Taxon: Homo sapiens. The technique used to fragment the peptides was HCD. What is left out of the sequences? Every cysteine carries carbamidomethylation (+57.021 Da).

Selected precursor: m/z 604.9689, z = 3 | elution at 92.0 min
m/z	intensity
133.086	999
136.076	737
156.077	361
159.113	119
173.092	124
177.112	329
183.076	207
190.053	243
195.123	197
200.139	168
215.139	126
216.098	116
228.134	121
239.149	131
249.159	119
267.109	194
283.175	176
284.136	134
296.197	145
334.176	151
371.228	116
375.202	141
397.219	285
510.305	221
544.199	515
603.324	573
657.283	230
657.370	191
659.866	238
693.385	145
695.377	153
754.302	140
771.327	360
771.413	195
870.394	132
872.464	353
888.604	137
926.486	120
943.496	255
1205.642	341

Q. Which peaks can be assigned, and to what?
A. 156.077 (y1), 173.092 (a2), 183.076 (b2-H2O), 200.139 (int LN-CO), 216.098 (int TN), 228.134 (int LN), 267.109 (y2-NH3), 284.136 (y2), 375.202 (int NFL), 397.219 (y3), 510.305 (y4), 544.199 (b5), 657.283 (b6), 657.370 (y5), 754.302 (b7-NH3), 771.327 (b7), 771.413 (y6), 870.394 (b8), 872.464 (y7), 943.496 (y8)

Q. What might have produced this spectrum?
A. (ac)-ASNNDLNVATNFLLQH
Match confidence: very strong, 99%

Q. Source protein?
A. Ubiquitin-associated domain-containing protein 2 (UBAC2, Q8NBM4), residues 329 to 344.

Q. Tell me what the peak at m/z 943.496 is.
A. What appears at m/z 943.496 is y8, namely the last 8 residues (ATNFLLQH), charge 1+.